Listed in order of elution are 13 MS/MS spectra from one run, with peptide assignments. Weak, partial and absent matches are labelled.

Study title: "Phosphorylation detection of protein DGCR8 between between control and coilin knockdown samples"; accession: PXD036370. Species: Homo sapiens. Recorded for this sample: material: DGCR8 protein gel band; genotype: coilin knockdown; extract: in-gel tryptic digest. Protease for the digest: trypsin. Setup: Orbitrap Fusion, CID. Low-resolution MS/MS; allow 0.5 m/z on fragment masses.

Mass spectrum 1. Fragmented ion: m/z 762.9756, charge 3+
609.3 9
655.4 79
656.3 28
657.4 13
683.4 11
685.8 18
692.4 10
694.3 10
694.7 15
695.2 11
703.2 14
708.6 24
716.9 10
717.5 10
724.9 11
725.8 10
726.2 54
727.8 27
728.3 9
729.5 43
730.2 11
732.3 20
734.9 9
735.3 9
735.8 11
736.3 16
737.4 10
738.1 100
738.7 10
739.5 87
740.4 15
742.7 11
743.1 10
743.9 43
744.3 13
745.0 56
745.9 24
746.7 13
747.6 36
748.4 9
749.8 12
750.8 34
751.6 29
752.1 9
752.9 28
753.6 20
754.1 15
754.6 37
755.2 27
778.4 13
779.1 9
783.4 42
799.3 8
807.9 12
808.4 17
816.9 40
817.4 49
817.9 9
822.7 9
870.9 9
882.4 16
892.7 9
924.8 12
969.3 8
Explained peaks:
y(5): 655.4
y(6): 783.4
b(16)++: 816.9
y(5) M+1: 656.3
b(15)++: 752.9
b(7): 732.3
y(7): 882.4
y(14)++: 778.4
y(13)++: 730.2
Matches:
1. YGGDSDHPSDGETSVQPM[Dioxidation]M[Oxidation]TK [0.35]
2. something unlisted [0.65]

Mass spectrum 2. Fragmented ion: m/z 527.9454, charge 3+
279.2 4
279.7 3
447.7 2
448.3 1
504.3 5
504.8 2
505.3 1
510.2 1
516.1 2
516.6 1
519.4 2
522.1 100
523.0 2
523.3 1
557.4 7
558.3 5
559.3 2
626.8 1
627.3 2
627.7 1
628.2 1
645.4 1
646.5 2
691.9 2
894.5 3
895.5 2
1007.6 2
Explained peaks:
prec-H2O+++: 522.1
y(5)++: 279.7
b(8)-NH3: 894.5
b(9)-NH3: 1007.6
y(9)++: 519.4
Matches:
1. QAESERPILPAN[Deamidated]QK [0.40]
2. QAESERPILPANQ[Deamidated]K [0.20]
3. something unlisted [0.40]
These differ only in where the modification sits.

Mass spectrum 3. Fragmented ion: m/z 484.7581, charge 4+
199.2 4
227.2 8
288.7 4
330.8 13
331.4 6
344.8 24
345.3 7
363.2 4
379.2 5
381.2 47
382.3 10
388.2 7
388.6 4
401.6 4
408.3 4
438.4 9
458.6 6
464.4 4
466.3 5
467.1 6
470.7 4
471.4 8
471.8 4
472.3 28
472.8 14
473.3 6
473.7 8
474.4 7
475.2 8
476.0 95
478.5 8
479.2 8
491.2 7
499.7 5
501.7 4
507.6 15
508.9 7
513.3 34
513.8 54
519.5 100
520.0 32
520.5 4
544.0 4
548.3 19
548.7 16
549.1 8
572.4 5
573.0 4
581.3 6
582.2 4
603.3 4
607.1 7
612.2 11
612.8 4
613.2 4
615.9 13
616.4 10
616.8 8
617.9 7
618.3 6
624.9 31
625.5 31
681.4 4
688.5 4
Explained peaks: no ion series assigned
Matches: none found

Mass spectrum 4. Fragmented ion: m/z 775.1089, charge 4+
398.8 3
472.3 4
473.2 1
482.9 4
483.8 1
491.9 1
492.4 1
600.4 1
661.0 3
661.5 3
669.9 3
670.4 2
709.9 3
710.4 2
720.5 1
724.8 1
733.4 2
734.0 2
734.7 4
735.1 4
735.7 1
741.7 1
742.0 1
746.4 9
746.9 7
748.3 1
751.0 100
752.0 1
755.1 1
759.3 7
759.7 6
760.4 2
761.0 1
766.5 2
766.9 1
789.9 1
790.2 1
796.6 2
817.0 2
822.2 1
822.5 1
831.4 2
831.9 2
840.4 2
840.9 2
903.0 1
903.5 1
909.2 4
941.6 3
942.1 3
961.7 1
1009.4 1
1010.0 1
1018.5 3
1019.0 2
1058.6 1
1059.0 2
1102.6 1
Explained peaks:
prec-H3PO4++++: 751.0
b(6)-NH3 or y(21)-H3PO4+++: 746.4
y(4): 472.3
y(13)-H3PO4++: 661.0
y(7)++: 398.8
y(13)++: 709.9
b(14)++: 840.4
y(4) M+1: 473.2
Matches:
1. M[Oxidation]KDNEEREQSSDLTPS[Phospho]GDVSPVKPLSR [0.35]
2. M[Oxidation]KDNEEREQSSDLT[Phospho]PSGDVSPVKPLSR [0.35]
3. M[Oxidation]KDNEEREQSSDLTPSGDVS[Phospho]PVKPLSR [0.20]
These differ only in where the modification sits.

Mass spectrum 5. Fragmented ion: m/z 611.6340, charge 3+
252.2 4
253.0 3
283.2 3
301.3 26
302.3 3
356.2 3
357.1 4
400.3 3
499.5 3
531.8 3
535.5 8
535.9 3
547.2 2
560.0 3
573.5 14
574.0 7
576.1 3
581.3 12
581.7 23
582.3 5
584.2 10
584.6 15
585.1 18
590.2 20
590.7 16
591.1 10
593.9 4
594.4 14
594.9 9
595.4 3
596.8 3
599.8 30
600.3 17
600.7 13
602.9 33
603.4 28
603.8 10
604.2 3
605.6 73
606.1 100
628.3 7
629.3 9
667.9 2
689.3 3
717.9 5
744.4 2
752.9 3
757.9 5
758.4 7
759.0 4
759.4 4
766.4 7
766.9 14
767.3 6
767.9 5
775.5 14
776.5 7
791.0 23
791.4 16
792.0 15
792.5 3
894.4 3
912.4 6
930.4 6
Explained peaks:
prec-H2O+++: 605.6
y(11)++: 602.9
y(3): 301.3
y(15)++: 791.0
y(7): 775.5
y(16)+++: 573.5
b(14)++: 766.9
b(6): 629.3
y(6): 628.3
y(7) M+1: 776.5
b(9): 930.4
y(4): 400.3
y(5): 499.5
b(12)++: 667.9
Matches:
1. N[Deamidated]HGM[Oxidation]GDTSIKFEVVPGK [0.85]
2. something unlisted [0.15]
Chemical formula: C79H125N21O27S

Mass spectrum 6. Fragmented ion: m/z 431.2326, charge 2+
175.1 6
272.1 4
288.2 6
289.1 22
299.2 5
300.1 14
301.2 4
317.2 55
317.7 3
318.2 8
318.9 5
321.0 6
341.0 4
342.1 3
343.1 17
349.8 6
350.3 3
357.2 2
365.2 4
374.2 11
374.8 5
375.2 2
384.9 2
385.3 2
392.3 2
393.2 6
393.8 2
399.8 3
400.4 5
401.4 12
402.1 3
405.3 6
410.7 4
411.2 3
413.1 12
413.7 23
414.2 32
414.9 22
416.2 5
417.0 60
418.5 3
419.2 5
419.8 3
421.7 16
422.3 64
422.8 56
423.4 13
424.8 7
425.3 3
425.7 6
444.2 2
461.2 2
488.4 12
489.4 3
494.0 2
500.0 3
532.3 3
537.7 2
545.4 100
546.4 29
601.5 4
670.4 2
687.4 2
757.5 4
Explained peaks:
y(5): 545.4
prec-H2O++: 422.3
b(2): 317.2
y(5) M+1: 546.4
a(2): 289.1
b(2)-NH3: 300.1
y(4): 488.4
y(3): 401.4
b(3): 374.2
y(2): 288.2
y(1): 175.1
b(2)-H2O: 299.2
y(4) M+1: 489.4
b(6): 687.4
b(4)-NH3: 444.2
b(6)-NH3: 670.4
b(3)-NH3: 357.2
b(4): 461.2
Matches:
1. NW[Oxidation]GSLLR [0.75]
2. something unlisted [0.25]

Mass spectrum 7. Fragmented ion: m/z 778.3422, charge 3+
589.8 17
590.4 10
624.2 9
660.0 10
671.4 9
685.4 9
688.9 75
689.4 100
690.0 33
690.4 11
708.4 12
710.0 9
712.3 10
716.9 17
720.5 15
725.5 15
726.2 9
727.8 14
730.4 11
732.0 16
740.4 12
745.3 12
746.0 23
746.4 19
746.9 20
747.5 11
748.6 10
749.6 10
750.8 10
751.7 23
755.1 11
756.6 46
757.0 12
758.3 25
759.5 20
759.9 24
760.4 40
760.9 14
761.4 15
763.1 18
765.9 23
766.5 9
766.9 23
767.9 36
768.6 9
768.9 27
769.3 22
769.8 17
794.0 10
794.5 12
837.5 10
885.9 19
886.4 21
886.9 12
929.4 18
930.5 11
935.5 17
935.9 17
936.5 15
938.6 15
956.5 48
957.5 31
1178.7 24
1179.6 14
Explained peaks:
y(13)++: 688.9
b(9): 956.5
b(9) M+1: 957.5
y(17)++: 885.9
b(7): 746.4
y(18)++: 929.4
y(6): 708.4
y(14)++: 745.3
y(15)++: 794.0
y(7) or y(16)++: 837.5
Matches:
1. ETDESPSPLPC[Carbamidomethyl]GPAGEAVM[Oxidation]ESR via the M+1 peak [0.70]
2. something unlisted [0.30]

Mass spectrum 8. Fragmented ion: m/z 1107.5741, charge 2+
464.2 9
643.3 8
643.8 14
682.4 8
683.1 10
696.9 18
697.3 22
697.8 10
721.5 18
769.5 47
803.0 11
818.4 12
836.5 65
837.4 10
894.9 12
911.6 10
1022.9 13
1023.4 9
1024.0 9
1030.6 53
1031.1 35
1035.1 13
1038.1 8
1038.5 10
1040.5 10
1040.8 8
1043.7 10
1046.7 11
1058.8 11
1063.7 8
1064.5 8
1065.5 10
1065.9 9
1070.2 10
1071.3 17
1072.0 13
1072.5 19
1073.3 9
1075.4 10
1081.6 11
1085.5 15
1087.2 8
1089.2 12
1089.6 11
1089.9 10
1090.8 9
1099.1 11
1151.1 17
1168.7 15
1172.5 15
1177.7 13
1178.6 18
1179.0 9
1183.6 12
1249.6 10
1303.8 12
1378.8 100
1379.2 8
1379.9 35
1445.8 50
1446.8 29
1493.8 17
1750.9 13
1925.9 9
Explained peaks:
y(15): 1378.8
b(8): 836.5
y(21)++: 1030.6
b(15): 1445.8
y(8): 769.5
b(15) M+1: 1446.8
b(7): 721.5
y(16): 1493.8
b(11)-H2O: 1085.5
y(13): 1168.7
y(18): 1750.9
b(8)-H2O: 818.4
b(13): 1303.8
b(10): 1046.7
y(10): 911.6
b(8) M+1: 837.4
b(5): 464.2
Matches:
1. PGPPDEKDPLGAEAAPGALGQVK [0.90]
Chemical formula: C97H156N26O33

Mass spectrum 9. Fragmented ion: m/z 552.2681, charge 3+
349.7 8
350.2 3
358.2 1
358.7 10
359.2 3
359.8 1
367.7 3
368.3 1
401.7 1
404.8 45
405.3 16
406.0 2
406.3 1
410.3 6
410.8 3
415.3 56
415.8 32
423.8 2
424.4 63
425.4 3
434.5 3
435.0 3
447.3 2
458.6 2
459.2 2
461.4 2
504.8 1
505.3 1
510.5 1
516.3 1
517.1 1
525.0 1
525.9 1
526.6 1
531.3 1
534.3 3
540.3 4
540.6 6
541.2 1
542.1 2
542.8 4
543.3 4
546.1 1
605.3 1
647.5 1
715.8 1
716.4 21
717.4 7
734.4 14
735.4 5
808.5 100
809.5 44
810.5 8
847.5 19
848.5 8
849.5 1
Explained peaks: no ion series assigned
Matches: no confident match

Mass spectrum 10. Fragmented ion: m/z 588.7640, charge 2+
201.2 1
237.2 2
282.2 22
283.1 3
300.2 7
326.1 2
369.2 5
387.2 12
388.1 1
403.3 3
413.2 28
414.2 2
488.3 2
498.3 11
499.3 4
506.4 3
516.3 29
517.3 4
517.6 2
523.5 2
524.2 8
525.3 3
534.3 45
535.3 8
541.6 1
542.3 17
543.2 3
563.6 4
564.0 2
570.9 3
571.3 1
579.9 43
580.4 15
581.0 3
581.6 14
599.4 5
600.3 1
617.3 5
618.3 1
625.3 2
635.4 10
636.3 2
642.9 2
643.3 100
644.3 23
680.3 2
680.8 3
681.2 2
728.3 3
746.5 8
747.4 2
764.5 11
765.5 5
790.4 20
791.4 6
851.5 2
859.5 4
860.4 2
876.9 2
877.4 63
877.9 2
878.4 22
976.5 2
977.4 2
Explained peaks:
y(5): 643.3
y(7): 877.4
b(5): 534.3
prec-H2O++: 579.9
b(5)-H2O: 516.3
y(3): 413.2
y(5) M+1: 644.3
b(3)-H2O: 282.2
y(6): 790.4
y(4): 542.3
b(4): 387.2
b(7): 764.5
b(6): 635.4
b(7)-H2O: 746.5
y(4)-H2O: 524.2
b(5) M+1: 535.3
b(3): 300.2
y(6) M+1: 791.4
b(7) M+1: 765.5
b(4)-H2O: 369.2
b(5)-H2O M+1: 517.3
y(7)-H2O: 859.5
y(4) M+1: 543.2
a(5): 506.4
y(3) M+1: 414.2
y(2): 326.1
b(7)-H2O M+1: 747.4
y(5)-H2O: 625.3
b(6) M+1: 636.3
b(8): 851.5
b(4) M+1: 388.1
Matches:
1. ISVSFTESC[Trioxidation]R [0.90]
Chemical formula: C47H77N13O20S

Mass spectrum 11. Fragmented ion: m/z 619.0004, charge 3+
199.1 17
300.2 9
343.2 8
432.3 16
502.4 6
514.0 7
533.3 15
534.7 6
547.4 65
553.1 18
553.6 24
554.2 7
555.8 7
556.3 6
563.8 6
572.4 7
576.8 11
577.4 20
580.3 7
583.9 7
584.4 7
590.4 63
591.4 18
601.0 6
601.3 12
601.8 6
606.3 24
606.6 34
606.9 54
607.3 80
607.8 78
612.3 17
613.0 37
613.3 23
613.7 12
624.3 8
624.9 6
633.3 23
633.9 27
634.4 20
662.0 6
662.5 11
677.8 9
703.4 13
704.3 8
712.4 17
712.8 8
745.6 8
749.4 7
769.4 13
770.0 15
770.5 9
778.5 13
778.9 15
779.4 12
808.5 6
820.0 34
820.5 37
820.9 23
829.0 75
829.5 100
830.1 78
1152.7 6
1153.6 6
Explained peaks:
y(14)++: 829.0
y(6): 590.4
prec-H2O+++: 613.0
b(10)++: 633.3
y(14)+++: 553.1
y(6) M+1: 591.4
b(12)++: 712.4
b(2): 199.1
y(4): 432.3
y(5): 533.3
y(13)++: 778.9
y(13)-H2O++: 769.4
y(7): 703.4
b(9)++: 576.8
b(3): 300.2
y(12)++: 677.8
b(10)-H2O++: 624.3
b(6): 745.6
y(10)++: 555.8
y(6)-H2O: 572.4
b(11)++: 662.0
b(9): 1152.7
b(4): 502.4
Matches:
1. VVTW[Oxidation]SRPYFLGTGSIR [0.90]
Chemical formula: C86H131N23O23

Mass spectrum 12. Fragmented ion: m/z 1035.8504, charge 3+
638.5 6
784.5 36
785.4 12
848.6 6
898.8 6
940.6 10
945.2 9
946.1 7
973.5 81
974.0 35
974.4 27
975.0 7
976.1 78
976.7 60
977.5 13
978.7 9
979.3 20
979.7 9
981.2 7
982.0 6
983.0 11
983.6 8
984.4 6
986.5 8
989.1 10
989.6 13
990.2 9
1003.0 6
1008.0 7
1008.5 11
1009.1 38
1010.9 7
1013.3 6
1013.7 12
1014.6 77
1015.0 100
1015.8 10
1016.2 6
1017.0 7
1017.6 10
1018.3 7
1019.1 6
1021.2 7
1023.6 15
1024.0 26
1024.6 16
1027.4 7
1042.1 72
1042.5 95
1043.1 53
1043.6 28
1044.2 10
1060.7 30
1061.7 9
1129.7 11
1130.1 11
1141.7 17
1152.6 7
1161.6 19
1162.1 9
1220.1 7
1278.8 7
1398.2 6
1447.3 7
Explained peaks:
b(10)-H2O: 1042.5
y(6): 784.5
b(17)-H2O++: 974.0
b(10): 1060.7
b(21)++: 1161.6
y(10): 1141.7
y(17)++: 1023.6
y(6) M+1: 785.4
b(17)++: 983.0
y(19)++: 1129.7
y(8): 940.6
b(10) M+1: 1061.7
b(21)-H2O++: 1152.6
y(11): 1278.8
b(8): 848.6
b(6): 638.5
Matches:
1. GRPPTEPLPDGW[Oxidation]IM[Oxidation]TFHNSGVPVYLHR [0.25]
2. GRPPTEPLPDGWIM[Oxidation]TFH[Oxidation]NSGVPVYLHR [0.10]
3. something unlisted [0.65]
These differ only in where the modification sits.

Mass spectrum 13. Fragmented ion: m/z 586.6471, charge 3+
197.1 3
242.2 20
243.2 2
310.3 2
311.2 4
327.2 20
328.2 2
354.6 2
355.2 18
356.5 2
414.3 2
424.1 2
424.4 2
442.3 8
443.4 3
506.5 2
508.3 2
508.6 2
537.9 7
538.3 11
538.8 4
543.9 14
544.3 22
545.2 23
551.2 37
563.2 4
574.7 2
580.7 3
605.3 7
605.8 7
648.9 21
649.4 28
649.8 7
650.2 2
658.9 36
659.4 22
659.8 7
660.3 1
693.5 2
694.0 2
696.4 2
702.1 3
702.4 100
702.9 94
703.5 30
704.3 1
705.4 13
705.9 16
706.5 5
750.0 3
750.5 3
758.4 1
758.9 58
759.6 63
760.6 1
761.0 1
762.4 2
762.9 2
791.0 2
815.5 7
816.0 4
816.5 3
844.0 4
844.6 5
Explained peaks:
y(11)++: 702.4
y(12)++: 758.9
y(10)++: 658.9
y(13)+++: 544.3
a(4): 327.2
b(3): 242.2
b(4): 355.2
b(5): 442.3
b(11)++: 605.3
y(13)++: 815.5
y(14)++: 844.0
b(5) M+1: 443.4
Matches:
1. AGLLSP[Oxidation]YQILHEC[Carbamidomethyl]LK [0.45]
2. AGLLSPYQILH[Oxidation]EC[Carbamidomethyl]LK [0.30]
3. something unlisted [0.25]
These differ only in where the modification sits.